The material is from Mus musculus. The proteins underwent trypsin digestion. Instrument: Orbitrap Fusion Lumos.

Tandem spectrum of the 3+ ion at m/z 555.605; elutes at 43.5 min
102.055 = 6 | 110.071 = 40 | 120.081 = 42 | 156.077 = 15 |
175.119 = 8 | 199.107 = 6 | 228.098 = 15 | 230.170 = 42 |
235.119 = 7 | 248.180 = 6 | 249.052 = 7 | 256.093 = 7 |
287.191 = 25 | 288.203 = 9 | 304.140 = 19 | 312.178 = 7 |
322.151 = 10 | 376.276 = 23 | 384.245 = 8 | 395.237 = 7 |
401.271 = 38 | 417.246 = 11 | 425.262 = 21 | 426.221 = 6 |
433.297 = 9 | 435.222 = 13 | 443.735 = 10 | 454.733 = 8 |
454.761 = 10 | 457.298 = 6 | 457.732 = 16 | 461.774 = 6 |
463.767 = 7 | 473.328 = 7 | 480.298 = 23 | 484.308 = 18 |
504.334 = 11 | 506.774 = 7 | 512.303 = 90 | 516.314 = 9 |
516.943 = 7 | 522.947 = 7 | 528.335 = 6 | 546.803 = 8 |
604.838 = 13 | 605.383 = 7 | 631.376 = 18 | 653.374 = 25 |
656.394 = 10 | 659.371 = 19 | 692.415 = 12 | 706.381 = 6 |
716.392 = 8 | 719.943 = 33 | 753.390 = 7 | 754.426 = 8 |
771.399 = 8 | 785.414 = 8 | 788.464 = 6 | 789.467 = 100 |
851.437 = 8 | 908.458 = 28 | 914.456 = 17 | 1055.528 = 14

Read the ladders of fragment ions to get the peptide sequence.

The uncharged mass of the precursor at m/z 555.605 (3+) is 1663.793 Da.

y-ion series, C-terminus onward, starting at 19.018 (water plus a proton):
y1 156.077: +137.059 = H
y2 312.178: +156.101 = R
y3 425.262: +113.084 = L/I
y5 653.374: +228.112 = a gap, perhaps D + L/I, or E + V, or M + P
What remains between the final y ion and the whole peptide (MH+)? 1011.43 = a gap, left open

We read the b series from the N-terminus, starting from a proton (1.007):
b1 287.191: +286.184 = G with the terminal +229.16
b2 384.245: +97.054 = P
b3 512.303: +128.058 = Q
b4 659.371: +147.068 = F
b5 716.392: +57.021 = G

From b 716.392, y 653.374 and the neutral mass: 296.04 = a gap, perhaps C(+45.99) + M(+15.99)

That gives (+229.16)-GPQFG[gap 296.04][gap 228.112]LRH; these steps do not settle the rest. Each L may be isoleucine.

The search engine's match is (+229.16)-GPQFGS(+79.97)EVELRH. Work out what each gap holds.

- S(+79.97)E: calculated 296.041, observed 296.04
- VE: calculated 228.111, observed 228.112
The peptide's calculated mass is 1663.792 Da.

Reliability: 0.99
Fragment ions:
E immonium	102.055
H immonium	110.071
F immonium	120.081
y1	156.077
intact tag	230.170
b1	287.191
y2	312.178
b2	384.245
y3	425.262
y7-H3PO4^2+	426.221
y8-H3PO4^2+	454.733
a3	484.308
b3	512.303
p-H3PO4^3+	522.947
a4	631.376
y5	653.374
b4	659.371
b11-H3PO4^2+	706.381
b5	716.392
b6-H3PO4	785.414
y7-H3PO4	851.437
y8-H3PO4	908.458
b7-H3PO4	914.456
y9-H3PO4	1055.528